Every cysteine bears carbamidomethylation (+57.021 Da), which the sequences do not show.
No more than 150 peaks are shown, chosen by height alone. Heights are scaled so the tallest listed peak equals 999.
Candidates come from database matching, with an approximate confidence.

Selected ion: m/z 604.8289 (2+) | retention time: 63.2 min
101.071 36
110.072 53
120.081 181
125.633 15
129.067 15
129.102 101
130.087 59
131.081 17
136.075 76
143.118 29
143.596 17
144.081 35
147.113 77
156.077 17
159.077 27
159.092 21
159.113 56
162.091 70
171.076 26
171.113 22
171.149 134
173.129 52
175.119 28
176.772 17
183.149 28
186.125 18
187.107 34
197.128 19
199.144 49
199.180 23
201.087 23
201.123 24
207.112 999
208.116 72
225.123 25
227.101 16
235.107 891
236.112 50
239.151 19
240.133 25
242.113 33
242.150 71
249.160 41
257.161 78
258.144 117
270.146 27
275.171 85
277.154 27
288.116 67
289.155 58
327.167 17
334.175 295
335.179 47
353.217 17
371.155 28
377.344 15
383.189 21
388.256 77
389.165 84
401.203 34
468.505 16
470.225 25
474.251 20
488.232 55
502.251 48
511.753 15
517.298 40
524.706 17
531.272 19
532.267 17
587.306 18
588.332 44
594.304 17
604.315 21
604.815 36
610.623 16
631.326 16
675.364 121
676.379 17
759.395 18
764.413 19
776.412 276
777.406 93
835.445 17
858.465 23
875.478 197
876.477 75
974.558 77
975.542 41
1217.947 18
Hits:
1. SFVVTSAEIQK - very strong, 99%
Molecular formula: C54H89N13O18
Theoretical neutral mass: 1207.6449 Da
Measured neutral mass: 1207.643 Da
Peaks accounted for: 101.071 immonium Q, 120.081 immonium F, 129.102 y1-H2O, 130.087 y1-NH3, 131.081 internal-SA-CO, 147.113 y1, 159.077 internal-SA, 171.149 internal-VV-CO, 173.129 internal-VT-CO, 199.144 internal-VV, 201.087 internal-AE, 201.123 internal-VT, 207.112 a2, 208.116 a2 isotope, 235.107 b2, 236.112 b2 isotope, 242.150 internal-IQ, 257.161 y2-H2O, 258.144 y2-NH3, 275.171 y2, 288.116 internal-SAE, 334.175 b3, 335.179 b3 isotope, 388.256 y3, 389.165 internal-TSAE, 401.203 internal-SAEI, 517.298 y4, 588.332 y5, 675.364 y6, 776.412 y7, 875.478 y8, 876.477 y8 isotope

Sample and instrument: Digestion: trypsin. Measured on Q Exactive (HCD).